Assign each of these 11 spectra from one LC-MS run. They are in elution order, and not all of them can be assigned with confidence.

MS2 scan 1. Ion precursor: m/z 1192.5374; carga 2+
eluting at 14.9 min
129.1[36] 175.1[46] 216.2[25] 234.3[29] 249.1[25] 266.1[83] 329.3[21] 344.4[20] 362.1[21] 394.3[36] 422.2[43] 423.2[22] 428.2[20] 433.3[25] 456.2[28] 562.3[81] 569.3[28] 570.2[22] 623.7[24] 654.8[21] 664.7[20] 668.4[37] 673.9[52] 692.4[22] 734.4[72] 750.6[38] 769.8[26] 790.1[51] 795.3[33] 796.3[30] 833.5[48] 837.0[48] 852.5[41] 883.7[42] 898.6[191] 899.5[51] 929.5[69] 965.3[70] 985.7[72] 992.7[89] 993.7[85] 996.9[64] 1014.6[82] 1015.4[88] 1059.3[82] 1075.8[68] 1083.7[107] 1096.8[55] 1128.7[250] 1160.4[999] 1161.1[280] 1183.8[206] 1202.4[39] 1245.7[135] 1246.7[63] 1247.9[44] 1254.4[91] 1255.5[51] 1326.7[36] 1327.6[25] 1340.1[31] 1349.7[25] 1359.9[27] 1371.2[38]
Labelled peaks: 234.3 y2; 362.1 y3; 433.3 y4; 562.3 y5; 734.4 y7; 833.5 y8; 1059.3 y20 2+; 266.1 b2; 422.2 b4; 569.3 b5; 668.4 b6; 129.1 y1-H2O; 216.2 y2-H2O; 344.4 y3-H2O; 249.1 b2-NH3; 394.3 a4
Peptide matches:
#1 HQGVM(ox)VGMGQKDCYVGDEAQSK isolated at M+1, probability 0.85
Matched intensity: 15%
Bonds covered: 10 of 21
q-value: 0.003
Precursor neutral mass: 2383.060 Da (M+1 peak)
Stretches of unproven order: H1-Q2, G3-V4, G7-Y14, G16-D17, S21-K22

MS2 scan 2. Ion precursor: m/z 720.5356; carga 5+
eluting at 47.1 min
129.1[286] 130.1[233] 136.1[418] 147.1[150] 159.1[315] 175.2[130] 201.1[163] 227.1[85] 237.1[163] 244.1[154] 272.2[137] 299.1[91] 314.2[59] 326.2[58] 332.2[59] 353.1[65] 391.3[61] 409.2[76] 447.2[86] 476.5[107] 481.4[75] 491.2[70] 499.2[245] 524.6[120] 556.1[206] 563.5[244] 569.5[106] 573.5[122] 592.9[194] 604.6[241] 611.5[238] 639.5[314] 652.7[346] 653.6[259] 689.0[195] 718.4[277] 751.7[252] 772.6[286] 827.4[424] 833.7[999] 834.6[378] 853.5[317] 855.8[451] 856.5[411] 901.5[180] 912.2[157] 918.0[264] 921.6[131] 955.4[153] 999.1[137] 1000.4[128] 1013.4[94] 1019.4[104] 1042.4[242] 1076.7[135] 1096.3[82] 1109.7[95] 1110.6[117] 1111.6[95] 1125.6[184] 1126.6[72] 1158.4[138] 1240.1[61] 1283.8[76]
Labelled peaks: 175.2 y1; 272.2 y2; 409.2 y3; 326.2 y5 2+; 639.5 y10 2+; 833.7 y13 2+; 1019.4 y16 2+; 1076.7 y17 2+; 718.4 y17 3+; 1158.4 y18 2+; 855.8 y20 3+; 918.0 y21 3+; 999.1 y23 3+; 1096.3 y25 3+; 1109.7 b26 3+; 136.1 imm. Y; 159.1 imm. W
Peptide matches:
#1 IPTYEDQWSYYDDKQPYQPRPFENQHPR isolated at M+1, probability 0.45
#2 IPTYEDQWSYYDDKQPYQPRPFEN(deam)QHPR, probability 0.10
#3 IPTYEDQWSYYDDKQPYQPRPFENQ(deam)HPR, probability 0.10
#4 IPTYEDQWSYYDDKQPYQ(deam)PRPFENQHPR, probability 0.10
Precursor neutral mass: 3597.642 Da (M+1 peak)

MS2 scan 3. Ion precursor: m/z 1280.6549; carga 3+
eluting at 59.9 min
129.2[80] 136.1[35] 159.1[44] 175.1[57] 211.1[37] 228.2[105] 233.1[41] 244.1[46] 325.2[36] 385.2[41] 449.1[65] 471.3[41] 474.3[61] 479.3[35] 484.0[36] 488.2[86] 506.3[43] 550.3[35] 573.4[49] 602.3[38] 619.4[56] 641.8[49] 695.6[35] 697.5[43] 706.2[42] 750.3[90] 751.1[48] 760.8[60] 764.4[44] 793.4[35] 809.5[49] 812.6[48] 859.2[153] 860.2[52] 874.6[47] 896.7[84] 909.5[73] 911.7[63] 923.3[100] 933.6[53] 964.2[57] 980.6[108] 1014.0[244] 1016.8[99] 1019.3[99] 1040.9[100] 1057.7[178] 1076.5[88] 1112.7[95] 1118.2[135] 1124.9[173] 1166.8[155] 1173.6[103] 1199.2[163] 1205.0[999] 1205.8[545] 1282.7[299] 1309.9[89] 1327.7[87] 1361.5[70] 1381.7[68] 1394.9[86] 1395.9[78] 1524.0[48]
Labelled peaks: 474.3 y4; 573.4 y5; 1057.7 y9; 1282.7 y11; 1381.7 y12; 1524.0 y26 2+; 1118.2 y29 3+; 1205.0 y31 3+; 228.2 b2; 325.2 b3; 488.2 b4; 619.4 b5; 706.2 b6; 793.4 b7; 980.6 b17 2+; 1327.7 b23 2+; 129.2 y1-H2O; 385.2 y3-H2O; 211.1 b2-NH3; 471.3 b4-NH3; 602.3 b5-NH3; 136.1 imm. Y
Peptide matches:
#1 INPYMSSPCHIEMILTEKEQIVPKPEEEVAQKK isolated at M+1, probability 0.85
Matched intensity: 42%
Bonds covered: 13 of 32
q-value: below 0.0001
Precursor neutral mass: 3838.943 Da (M+1 peak)
Stretches of unproven order: I1-N2, P8-E17, K18-I21, P25-E28, A30-K33

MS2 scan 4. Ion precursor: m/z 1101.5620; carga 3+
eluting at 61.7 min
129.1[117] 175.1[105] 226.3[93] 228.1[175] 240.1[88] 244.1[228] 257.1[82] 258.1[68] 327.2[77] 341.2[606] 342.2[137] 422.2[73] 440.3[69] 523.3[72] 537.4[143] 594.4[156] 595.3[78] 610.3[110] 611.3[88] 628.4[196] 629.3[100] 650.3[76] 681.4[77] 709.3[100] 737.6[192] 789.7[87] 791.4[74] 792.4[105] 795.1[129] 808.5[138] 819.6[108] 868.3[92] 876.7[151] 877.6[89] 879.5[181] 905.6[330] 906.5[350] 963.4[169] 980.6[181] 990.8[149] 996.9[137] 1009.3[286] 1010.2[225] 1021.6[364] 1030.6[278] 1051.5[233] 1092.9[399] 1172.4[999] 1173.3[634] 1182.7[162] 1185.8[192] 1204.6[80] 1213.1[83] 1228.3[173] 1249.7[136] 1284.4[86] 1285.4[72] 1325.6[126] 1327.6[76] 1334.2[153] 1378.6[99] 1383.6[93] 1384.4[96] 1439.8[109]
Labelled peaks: 244.1 y2; 341.2 y3; 440.3 y4; 537.4 y5; 1092.9 y19 2+; 228.1 b2; 327.2 b3; 791.4 b7; 681.4 b12 2+; 819.6 b14 2+; 1228.3 b21 2+; 1334.2 b23 2+; 1383.6 b24 2+; 129.1 y1-H2O; 422.2 y4-H2O; 523.3 b5-NH3
Peptide matches:
#1 INVVNNHQAKQN(deam)LYDLDEDDDIVVPVPPK, probability 0.30
#2 INVVNNHQAKQ(deam)NLYDLDEDDDIVVPVPPK, probability 0.25
#3 INVVNN(deam)HQAKQNLYDLDEDDDIVVPVPPK, probability 0.10
#4 INVVNNHQ(deam)AKQNLYDLDEDDDIVVPVPPK, probability 0.10
Localization is not certain.
Precursor neutral mass: 3301.664 Da

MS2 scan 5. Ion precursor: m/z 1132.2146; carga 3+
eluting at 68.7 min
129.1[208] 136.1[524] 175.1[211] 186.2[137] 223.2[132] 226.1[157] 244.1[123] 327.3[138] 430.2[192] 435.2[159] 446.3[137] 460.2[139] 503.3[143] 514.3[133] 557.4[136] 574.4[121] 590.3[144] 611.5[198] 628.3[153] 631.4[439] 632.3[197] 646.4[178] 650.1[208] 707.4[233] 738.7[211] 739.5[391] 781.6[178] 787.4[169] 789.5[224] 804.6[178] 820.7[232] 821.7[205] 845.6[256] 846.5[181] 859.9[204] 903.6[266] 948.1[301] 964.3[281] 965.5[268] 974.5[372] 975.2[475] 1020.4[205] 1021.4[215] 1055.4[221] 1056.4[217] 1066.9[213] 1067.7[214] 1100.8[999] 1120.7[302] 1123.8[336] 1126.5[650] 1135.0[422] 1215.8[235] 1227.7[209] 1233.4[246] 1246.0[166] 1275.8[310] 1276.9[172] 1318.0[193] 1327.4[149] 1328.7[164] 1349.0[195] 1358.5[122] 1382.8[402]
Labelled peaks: 175.1 y1; 446.3 y4; 631.4 y6; 845.6 y8; 574.4 y15 3+; 1358.5 b11; 1275.8 b21 2+; 1382.8 b23 2+; 226.1 b2-NH3; 1126.5 parent-H2O 3+
Peptide matches:
#1 LQ(deam)EEMLQREEAESTLQSFRQDVDNASLAR, probability 0.60
Precursor neutral mass: 3393.622 Da

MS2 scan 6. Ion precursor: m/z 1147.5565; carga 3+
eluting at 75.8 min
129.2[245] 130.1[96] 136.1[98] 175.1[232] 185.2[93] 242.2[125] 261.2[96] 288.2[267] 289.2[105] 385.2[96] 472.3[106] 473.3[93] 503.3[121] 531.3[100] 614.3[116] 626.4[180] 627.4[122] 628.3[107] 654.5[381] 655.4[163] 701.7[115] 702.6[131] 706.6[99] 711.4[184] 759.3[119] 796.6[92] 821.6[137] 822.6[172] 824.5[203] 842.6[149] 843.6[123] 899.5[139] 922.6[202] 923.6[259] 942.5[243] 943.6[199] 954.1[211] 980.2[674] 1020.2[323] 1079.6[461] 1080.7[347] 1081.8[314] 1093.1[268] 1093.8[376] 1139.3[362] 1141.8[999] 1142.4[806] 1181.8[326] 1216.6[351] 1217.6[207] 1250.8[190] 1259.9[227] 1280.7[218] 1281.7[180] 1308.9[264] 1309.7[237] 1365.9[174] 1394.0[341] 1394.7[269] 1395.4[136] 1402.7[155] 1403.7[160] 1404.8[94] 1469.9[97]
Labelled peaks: 175.1 y1; 288.2 y2; 531.3 y4; 942.5 y7; 1079.6 y8; 1216.6 y9; 1402.7 y10; 822.6 y12 2+; 1259.9 y19 2+; 1469.9 y23 2+; 980.2 y23 3+; 261.2 b2; 503.3 b4; 923.6 b8; 899.5 b15 2+; 1020.2 b17 2+; 1181.8 b19 2+; 824.5 y6-NH3; 1141.8 parent-H2O 3+; 136.1 imm. Y; 1080.7 y8 13C; 1217.6 y9 13C; 1403.7 y10 13C
Peptide matches:
#1 YPIEHGIITN(deam)WDDIEKIWHHTFYNELR, probability 0.95
Matched intensity: 44%
Bonds covered: 11 of 26
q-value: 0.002
Precursor neutral mass: 3439.648 Da
Stretches of unproven order: Y1-P2, I3-E4, H5-I8, T9-E15, K16-I17, T21-Y23, N24-E25

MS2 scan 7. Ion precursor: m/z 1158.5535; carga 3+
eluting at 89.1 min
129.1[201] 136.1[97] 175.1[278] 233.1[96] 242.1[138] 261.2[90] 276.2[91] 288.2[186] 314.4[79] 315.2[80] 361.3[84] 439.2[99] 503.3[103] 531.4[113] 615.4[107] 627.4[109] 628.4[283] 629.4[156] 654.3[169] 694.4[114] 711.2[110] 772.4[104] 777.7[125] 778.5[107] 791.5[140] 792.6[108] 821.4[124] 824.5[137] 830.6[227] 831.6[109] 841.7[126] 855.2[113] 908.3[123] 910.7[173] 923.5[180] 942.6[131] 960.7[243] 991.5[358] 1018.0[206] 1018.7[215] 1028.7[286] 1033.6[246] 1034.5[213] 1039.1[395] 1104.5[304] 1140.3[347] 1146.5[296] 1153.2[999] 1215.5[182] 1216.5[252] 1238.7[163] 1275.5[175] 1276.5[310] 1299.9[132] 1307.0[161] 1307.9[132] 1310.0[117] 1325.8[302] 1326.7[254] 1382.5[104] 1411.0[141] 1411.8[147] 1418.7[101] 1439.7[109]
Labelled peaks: 175.1 y1; 288.2 y2; 531.4 y4; 694.4 y5; 841.7 y6; 942.6 y7; 1216.5 y9; 1418.7 y10; 830.6 y12 2+; 960.7 y14 2+; 1018.0 y15 2+; 1276.5 y19 2+; 991.5 y23 3+; 1104.5 y26 3+; 261.2 b2; 503.3 b4; 923.5 b8; 1439.7 b12; 777.7 b13 2+; 908.3 b15 2+; 1028.7 b17 2+; 233.1 a2; 136.1 imm. Y
Peptide matches:
#1 YPIEHGIITNWDDMEKIW(ox)HHTFYNELR, probability 0.60
#2 YPIEHGIITNWDDM(ox)EKIWHHTFYNELR, probability 0.10
Localization is not certain.
Precursor neutral mass: 3472.639 Da

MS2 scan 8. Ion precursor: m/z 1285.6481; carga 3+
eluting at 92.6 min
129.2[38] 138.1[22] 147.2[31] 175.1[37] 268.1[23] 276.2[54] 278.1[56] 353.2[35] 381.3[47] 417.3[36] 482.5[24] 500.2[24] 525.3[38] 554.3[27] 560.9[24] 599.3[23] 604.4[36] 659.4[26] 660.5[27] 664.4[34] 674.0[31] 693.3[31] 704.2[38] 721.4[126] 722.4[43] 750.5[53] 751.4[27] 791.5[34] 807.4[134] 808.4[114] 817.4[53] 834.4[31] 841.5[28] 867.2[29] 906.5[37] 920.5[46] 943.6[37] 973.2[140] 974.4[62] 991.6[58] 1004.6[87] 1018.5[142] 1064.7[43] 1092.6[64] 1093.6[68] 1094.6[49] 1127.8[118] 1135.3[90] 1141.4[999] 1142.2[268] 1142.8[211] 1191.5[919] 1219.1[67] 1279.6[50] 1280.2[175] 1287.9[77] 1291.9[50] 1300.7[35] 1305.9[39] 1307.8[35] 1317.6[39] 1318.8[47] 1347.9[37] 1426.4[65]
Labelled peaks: 175.1 y1; 417.3 y3; 554.3 y4; 750.5 y6; 807.4 y7; 920.5 y8; 991.6 y9; 560.9 y10 2+; 674.0 y12 2+; 867.2 y16 2+; 973.2 y18 2+; 1127.8 y21 2+; 1291.9 y25 2+; 1426.4 y28 2+; 381.3 b4; 664.4 b7; 721.4 b8; 1004.6 b11; 1191.5 y36 3+ or y23 2+; 722.4 b8 13C; 751.4 y6 13C
Peptide matches:
#1 LGLPPGEGSPVPGN(deam)AEAGPPDPDESAVLLEAIGPVHQNR, probability 0.65
#2 LGLPPGEGSPVPGNAEAGPPDPDESAVLLEAIGPVHQNR isolated at M+1, probability 0.25
Either deamidation, or the instrument picked a heavier isotope.
Precursor neutral mass: 3853.922 Da

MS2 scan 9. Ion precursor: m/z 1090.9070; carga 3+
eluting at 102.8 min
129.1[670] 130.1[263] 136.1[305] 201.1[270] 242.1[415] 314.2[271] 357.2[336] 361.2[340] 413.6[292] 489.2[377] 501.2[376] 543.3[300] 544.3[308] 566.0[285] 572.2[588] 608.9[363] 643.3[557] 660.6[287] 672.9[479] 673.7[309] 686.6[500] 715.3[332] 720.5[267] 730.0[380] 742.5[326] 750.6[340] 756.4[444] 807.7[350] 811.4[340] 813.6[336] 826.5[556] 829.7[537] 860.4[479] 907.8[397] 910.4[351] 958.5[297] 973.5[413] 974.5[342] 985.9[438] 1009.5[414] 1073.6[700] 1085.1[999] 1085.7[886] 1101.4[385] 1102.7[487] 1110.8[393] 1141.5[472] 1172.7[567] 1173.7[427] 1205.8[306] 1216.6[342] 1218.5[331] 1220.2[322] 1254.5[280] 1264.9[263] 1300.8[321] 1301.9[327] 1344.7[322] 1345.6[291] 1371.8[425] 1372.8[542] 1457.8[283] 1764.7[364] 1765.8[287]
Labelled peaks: 361.2 y3; 489.2 y4; 958.5 y8; 1073.6 y9; 1172.7 y10; 1300.8 y11; 1371.8 y12; 686.6 y12 2+; 750.6 y13 2+; 1085.1 y19 2+; 1205.8 y21 2+; 242.1 b2; 357.2 b3; 543.3 b5; 860.4 b8; 973.5 b9; 1101.4 b10; 1216.6 b11; 608.9 b11 2+; 1344.7 b12; 672.9 b12 2+; 985.9 b18 2+; 129.1 y1-H2O; 720.5 b13-H2O 2+; 829.7 y7 or b15 2+; 1254.5 y22-H2O 2+ or y22-NH3 2+; 1173.7 y10 13C; 1301.9 y11 13C; 1345.6 b12 13C
Peptide matches:
#1 KLDGETTDLQDQIAELQAQVDELKVQLTK isolated at M+1, probability 0.70
#2 KLDGETTDLQDQIAELQ(deam)AQVDELKVQLTK, probability 0.10
Precursor neutral mass: 3269.699 Da (M+1 peak)

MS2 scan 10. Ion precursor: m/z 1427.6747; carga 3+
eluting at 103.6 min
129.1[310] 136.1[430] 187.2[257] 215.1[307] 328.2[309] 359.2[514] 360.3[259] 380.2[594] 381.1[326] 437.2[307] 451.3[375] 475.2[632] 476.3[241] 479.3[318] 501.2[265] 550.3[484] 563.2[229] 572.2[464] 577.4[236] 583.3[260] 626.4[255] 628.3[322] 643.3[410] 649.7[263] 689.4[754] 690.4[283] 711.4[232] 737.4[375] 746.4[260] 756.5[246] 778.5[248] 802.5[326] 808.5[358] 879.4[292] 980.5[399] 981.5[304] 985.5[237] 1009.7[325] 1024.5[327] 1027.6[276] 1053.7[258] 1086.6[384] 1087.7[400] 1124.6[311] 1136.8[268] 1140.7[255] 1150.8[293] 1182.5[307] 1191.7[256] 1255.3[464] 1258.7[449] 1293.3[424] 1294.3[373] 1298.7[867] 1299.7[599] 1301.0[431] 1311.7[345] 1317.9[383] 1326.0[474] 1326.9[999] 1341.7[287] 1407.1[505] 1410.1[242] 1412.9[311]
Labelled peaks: 475.2 y4; 689.4 y6; 802.5 y7; 1086.6 y10; 1298.7 y12; 1124.6 y20 2+; 808.5 y22 3+; 1255.3 y23 2+; 1326.0 y25 2+; 380.2 b3; 479.3 b4; 550.3 b5; 778.5 b7; 1182.5 b10; 1311.7 b11; 451.3 y8 2+ or a4; 136.1 imm. Y; 476.3 y4 13C; 690.4 y6 13C; 1299.7 y12 13C
Peptide matches:
#1 LCYVALDFEQEM(ox)ATAASSSSLEKSYELPDGQVITIGNER, probability 0.40
Precursor neutral mass: 4280.002 Da

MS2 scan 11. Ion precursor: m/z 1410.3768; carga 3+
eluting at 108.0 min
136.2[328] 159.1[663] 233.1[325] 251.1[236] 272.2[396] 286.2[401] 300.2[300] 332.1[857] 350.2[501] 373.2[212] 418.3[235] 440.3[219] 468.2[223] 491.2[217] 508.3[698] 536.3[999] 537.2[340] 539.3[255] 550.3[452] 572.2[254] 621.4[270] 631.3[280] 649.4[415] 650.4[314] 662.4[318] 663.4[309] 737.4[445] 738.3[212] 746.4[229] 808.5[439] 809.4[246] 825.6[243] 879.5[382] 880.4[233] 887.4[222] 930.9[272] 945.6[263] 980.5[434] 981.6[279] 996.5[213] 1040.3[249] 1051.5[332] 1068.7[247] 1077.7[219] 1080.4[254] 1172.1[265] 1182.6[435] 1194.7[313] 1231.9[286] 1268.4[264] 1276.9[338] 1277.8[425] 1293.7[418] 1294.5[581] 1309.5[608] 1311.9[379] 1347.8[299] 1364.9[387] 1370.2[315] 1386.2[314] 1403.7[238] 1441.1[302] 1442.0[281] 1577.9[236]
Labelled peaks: 440.3 y3; 539.3 y4; 980.5 y9; 491.2 y9 2+; 887.4 y15 2+; 930.9 y16 2+; 1080.4 y18 2+; 1441.1 y24 2+; 1231.9 y33 3+; 1293.7 y34 3+; 251.1 b2; 350.2 b3; 536.3 b4; 649.4 b5; 1347.8 b13; 1309.5 b35 3+; 233.1 b2-H2O; 332.1 b3-H2O; 631.3 b5-H2O; 945.6 b9-H2O; 621.4 a5; 136.2 imm. Y; 159.1 imm. W; 537.2 b4 13C; 981.6 y9 13C
Peptide matches:
#1 YSVWIGGSILASLSTFQQMWISKQEYDESGPSIVHRK isolated at M+1, probability 0.70
#2 YSVWIGGSILASLSTFQQMWISKQ(deam)EYDESGPSIVHRK, probability 0.15
Either deamidation, or the instrument picked a heavier isotope.
Precursor neutral mass: 4228.109 Da (M+1 peak)

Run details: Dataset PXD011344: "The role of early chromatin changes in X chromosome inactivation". In terms of species, the sample is from Mus musculus. Conditions of this sample: strain: TX1072 female embryonic stem cell line or derived clone; material: embryonic stem cell nuclear extract; extract: anti-FLAG immunoprecipitation, on-bead digest. The digest was prepared with trypsin. Instrument used: Orbitrap Fusion. Fragmentation used: HCD. Expect fragment mass errors of up to 0.5 m/z.